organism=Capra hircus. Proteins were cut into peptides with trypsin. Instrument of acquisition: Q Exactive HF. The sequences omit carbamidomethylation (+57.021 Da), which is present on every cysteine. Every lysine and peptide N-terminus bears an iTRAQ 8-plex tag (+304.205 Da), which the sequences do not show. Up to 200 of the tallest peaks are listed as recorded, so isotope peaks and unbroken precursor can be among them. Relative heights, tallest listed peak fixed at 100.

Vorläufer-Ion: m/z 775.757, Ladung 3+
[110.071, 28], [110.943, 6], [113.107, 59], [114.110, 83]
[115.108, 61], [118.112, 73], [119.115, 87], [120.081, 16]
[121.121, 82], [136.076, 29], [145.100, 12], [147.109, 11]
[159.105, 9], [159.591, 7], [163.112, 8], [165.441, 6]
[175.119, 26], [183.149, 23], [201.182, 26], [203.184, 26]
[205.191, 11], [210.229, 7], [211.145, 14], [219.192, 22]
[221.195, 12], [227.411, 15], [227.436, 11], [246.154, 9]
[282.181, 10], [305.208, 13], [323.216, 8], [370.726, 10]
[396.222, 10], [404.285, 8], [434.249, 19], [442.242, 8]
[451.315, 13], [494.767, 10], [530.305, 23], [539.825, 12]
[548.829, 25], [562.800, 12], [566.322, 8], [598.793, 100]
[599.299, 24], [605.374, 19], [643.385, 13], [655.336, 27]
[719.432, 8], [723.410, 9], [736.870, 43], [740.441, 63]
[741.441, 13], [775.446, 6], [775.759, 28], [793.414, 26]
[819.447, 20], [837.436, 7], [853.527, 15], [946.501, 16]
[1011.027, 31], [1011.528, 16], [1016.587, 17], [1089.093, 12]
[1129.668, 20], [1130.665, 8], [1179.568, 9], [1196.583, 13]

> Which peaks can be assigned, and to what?
mz,ion
175.12,y1
246.15,y2
530.31,y5
643.39,y6
740.44,y7
370.73,y7++
853.53,y8
1016.59,y9
1129.67,y10
946.50,y16++
434.25,b1
1196.58,b7
598.79,b7++
655.34,b8++
736.87,b9++
793.41,b10++
442.24,y4-NH3
723.41,y7-NH3
1179.57,b7-NH3
775.76,p+++
183.15,internal LP-CO
211.15,internal LP
282.18,internal PIA
396.22,internal PIAN
136.08,imm(Y)
113.11,reporter
114.11,reporter
115.11,reporter
118.11,reporter
119.12,reporter
121.12,reporter
599.30,b7++ isotope
741.44,y7 isotope
1130.67,y10 isotope

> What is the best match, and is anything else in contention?
ESFREQDIYLPIANVAR
Match probability: 99%

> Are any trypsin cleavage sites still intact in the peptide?
Yes, 1; the enzyme did not cut after R4.

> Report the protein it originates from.
Nuclear transcription factor Y subunit beta (NFYB, A0A8C2NJ16), residues 96 to 112.

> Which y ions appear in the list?
y1, y2, y5, y6, y7, y8, y9, y10 and y16.

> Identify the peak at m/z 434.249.
m/z 434.249 is due to b1, that is, the first residue (E), charge 1+.